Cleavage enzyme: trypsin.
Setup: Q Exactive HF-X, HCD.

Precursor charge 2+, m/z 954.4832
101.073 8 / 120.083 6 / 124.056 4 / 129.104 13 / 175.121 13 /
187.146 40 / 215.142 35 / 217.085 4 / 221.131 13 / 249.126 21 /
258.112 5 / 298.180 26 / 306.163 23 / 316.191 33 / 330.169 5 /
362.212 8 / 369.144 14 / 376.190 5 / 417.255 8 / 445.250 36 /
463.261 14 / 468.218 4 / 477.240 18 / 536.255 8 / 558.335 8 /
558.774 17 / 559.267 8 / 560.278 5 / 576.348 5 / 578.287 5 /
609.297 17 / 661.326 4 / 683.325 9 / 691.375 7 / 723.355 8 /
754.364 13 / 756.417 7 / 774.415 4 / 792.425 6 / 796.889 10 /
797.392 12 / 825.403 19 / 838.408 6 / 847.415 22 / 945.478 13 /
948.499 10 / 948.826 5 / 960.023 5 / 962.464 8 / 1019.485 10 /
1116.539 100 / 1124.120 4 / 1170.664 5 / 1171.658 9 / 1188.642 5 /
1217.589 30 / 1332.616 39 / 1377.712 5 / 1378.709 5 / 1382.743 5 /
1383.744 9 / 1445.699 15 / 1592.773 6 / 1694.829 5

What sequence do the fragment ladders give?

Neutral mass 1906.952 Da (precursor m/z 954.4832, 2+).

y series, C-terminal residue first, counted from water plus a proton (19.018):
y1 175.121: +156.103 = R
y2 306.163: +131.042 = M
y4 536.255: +230.092 = tentatively E + T, or M + V, order unknown
y5 683.325: +147.070 = F
y6 754.364: +71.039 = A
y7 825.403: +71.039 = A
y8 962.464: +137.061 = H
y9 1019.485: +57.021 = G
y10 1116.539: +97.054 = P
y11 1217.589: +101.050 = T
y12 1332.616: +115.027 = D
y13 1445.699: +113.083 = L/I
y14 1592.773: +147.074 = F
MH+ exceeds the last y ion by 315.19, corresponding to a gap, not read here

The b ladder begins at 1.007 (a proton) and is read from the N-terminus:
b2 215.142: +214.135 = tentatively L/I + T, order unknown
b3 316.191: +101.049 = T
b4 463.261: +147.070 = F
b5 576.348: +113.087 = L/I
b6 691.375: +115.027 = D
b7 792.425: +101.050 = T

Combined: [gap 214.135]TFLDTPGHAAF[gap 230.092]MR. These steps give only the mass of each gap. Read L as L or I.

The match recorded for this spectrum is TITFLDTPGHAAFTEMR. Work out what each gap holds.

214.135 = TI (calculated 214.132)
230.092 = TE (calculated 230.090)
Its calculated mass is 1906.925 Da, and the precursor gives 1906.952.

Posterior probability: 99%
Fragment ions:
m/z 120.083: Imm-F
m/z 175.121: y1
m/z 187.146: a2
m/z 215.142: b2
m/z 217.085: DT internal
m/z 221.131: TF-CO internal
m/z 249.126: TF internal
m/z 298.180: b3-H2O
m/z 306.163: y2
m/z 316.191: b3
m/z 330.169: LDT internal
m/z 362.212: ITF internal
m/z 376.190: FLD internal
m/z 445.250: b4-H2O
m/z 463.261: b4
m/z 477.240: TFLD internal
m/z 536.255: y4
m/z 558.335: b5-H2O
m/z 558.774: y10 2+
m/z 576.348: b5
m/z 609.297: y11 2+
m/z 683.325: y5
m/z 691.375: b6
m/z 723.355: y13 2+
m/z 754.364: y6
m/z 774.415: b7-H2O
m/z 792.425: b7
m/z 796.889: y14 2+
m/z 797.392: y14 2+ M+1
m/z 825.403: y7
m/z 838.408: y15-H2O 2+
m/z 847.415: y15 2+
m/z 945.478: prec-H2O 2+
m/z 962.464: y8
m/z 1019.485: y9
m/z 1116.539: y10
m/z 1217.589: y11
m/z 1332.616: y12
m/z 1445.699: y13
m/z 1592.773: y14